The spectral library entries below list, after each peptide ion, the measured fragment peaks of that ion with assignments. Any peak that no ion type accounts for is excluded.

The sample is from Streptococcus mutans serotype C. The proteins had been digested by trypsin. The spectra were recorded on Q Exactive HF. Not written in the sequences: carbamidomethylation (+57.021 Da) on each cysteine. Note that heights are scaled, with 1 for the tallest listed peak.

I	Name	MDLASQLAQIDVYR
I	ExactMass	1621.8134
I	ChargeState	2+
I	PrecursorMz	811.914
mz	abundance	Annotation
136.076	0.65	imm(Y)
157.134	0.14	internal-LA-CO
175.119	0.25	y1
185.129	0.10	internal-LA
216.097	0.11	internal-SQ
219.078	0.09	a2
247.074	0.84	b2
300.153	0.11	internal-DLA
313.185	0.08	internal-QLA
332.167	0.09	a3
338.180	0.09	y2
360.160	0.51	b3
437.250	0.32	y3
552.277	0.15	y4
665.364	0.25	y5
775.406	0.08	y6-H2O
793.419	0.34	y6
864.457	1.00	y7
977.532	0.66	y8
1088.560	0.12	y9-NH3
1192.628	0.95	y10
1263.662	0.48	y11
P(correct): 0.99

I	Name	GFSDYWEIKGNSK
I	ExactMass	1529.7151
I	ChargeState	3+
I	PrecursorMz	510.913
mz	abundance	Annotation
120.081	1.00	imm(F)
129.102	0.42	y1-H2O
130.087	0.08	y1-NH3
136.076	0.50	imm(Y)
147.113	0.08	y1
159.091	0.18	imm(W)
177.102	0.50	a2
205.097	0.07	b2
234.144	0.04	y2
366.129	0.04	internal-SDY
405.208	0.14	y4
533.304	0.10	y5
562.788	0.04	y9^2
646.389	0.11	y6
757.415	0.04	y7-H2O
775.427	0.16	y7
961.505	0.10	y8
P(correct): 0.99

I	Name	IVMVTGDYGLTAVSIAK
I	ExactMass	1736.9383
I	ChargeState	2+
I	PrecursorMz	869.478
mz	abundance	Annotation
129.102	0.07	y1-H2O
136.076	0.09	imm(Y)
147.113	0.06	y1
185.129	0.02	internal-IA
185.165	0.55	a2
201.123	0.12	y2-NH3
203.121	0.29	internal-VM-CO
213.160	1.00	b2
218.150	0.11	y2
231.117	0.23	internal-VM
258.145	0.02	internal-VTG
274.103	0.06	internal-TGD
314.155	0.05	internal-MVT-H2O
314.209	0.02	y3-NH3
330.184	0.02	internal-VMV
331.235	0.04	y3
332.163	0.08	internal-MVT
344.200	0.40	b3
373.172	0.02	internal-VTGD
415.275	0.04	a4
418.266	0.24	y4
443.274	0.07	b4
517.334	0.11	y5
588.370	0.10	y6
689.422	0.17	y7
802.512	0.06	y8
859.528	0.22	y9
1022.586	0.19	y10
1137.628	0.08	y11
1194.635	0.28	y12
1277.663	0.03	y13-H2O
1295.685	0.46	y13
1394.747	0.14	y14
1525.776	0.10	y15
P(correct): 0.99